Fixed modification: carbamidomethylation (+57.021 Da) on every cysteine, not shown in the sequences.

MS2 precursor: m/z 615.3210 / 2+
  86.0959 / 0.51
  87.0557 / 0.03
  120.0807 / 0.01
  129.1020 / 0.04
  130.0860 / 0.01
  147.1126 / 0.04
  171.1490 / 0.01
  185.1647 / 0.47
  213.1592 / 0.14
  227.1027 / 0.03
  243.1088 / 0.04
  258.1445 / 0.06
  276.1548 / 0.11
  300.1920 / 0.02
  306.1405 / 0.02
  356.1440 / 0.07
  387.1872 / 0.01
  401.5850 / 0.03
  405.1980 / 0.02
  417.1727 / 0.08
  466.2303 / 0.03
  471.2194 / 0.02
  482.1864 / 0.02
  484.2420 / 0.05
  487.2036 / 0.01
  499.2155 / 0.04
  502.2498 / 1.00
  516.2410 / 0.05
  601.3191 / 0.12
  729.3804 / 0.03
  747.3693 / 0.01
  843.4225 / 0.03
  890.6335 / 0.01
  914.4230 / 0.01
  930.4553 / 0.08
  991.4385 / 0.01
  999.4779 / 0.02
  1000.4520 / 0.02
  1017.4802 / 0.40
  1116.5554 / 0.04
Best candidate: IVSSNQVPEEK (near certain, 99%)
Mods: none; Monoisotopic mass: 1228.6299 Da; Mass error: -2.0 ppm; Matched intensity: 92%; Bond coverage: 10 of 10; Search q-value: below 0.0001; From protein: MICOS complex subunit MIC10 (c797_g1_i1, A0A146MHV0); Protein positions: 78-88; Observed mass: 1228.627 Da
Fragment ions:
mz,ion
147.1126,y1 +K
276.1548,y2 +E
405.1980,y3 +E
502.2498,y4 +P
601.3191,y5 +V
729.3804,y6 +Q
843.4225,y7 +N
930.4553,y8 +S
1017.4802,y9 +S
1116.5554,y10 +V
213.1592,b2 +IV
300.1920,b3 +S
129.1020,y1-18
130.0860,y1-17
258.1445,y2-18
387.1872,y3-18
999.4779,y9-18
1000.4520,y9-17
484.2420,b5-17
185.1647,a2
227.1027,int PE
243.1088,int NQ
356.1440,int PEE
417.1727,int SSNQ
86.0959,imm. L/I
87.0557,imm. N

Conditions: organism=Schistosoma mansoni. Sample conditions: material: esophageal fragment of adult worm; time: adult, 45 days after mouse infection. Protease: trypsin. The mass spectrometer was Q Exactive HF.